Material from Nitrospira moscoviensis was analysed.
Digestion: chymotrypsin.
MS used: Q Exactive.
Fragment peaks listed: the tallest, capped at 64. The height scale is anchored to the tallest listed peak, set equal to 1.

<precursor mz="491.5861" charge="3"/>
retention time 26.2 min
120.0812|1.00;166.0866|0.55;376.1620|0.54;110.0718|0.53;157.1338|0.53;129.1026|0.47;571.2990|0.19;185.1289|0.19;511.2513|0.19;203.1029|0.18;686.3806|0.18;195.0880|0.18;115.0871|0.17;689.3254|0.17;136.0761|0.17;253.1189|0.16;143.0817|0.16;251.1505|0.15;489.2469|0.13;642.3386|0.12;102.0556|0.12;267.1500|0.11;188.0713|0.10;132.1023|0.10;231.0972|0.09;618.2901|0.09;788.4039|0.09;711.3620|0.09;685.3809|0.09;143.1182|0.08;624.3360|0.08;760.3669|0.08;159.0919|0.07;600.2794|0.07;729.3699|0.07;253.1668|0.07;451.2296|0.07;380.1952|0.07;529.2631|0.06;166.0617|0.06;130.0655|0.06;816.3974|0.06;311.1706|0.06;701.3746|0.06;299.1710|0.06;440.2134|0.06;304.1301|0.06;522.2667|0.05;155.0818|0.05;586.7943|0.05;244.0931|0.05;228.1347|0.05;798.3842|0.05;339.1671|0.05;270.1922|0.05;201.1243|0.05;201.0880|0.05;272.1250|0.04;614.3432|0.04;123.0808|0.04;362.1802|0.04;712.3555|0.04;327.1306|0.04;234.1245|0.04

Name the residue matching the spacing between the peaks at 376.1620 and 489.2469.
Delta = 113.0849; match: leucine or isoleucine (L/I) (residue mass 113.0841).

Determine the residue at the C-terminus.
Tyrosine, symbol Y.

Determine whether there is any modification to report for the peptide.
No reportable modification.

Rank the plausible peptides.
ALTEGGLAAAEIHGY, probability 99%

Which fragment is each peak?
imm(E)	102.0556
imm(H)	110.0718
imm(Y)	136.0761
a2	157.1338
b2	185.1289
int GGL	228.1347
int EGG	244.0931
int AAE	272.1250
int GGLA	299.1710
int EIH-H2O	362.1802
y3	376.1620
int EIH	380.1952
int AEIH	451.2296
y4	489.2469
b6-H2O	511.2513
b6	529.2631
y5-H2O	600.2794
y5	618.2901
b7-H2O	624.3360
y6	689.3254
y7	760.3669

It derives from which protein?
Putative Outer membrane protein, OmpA/MotB family (NITMOv2_0198, A0A0K2G6R5), residues 374 to 388.

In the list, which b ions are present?
b2 and b6.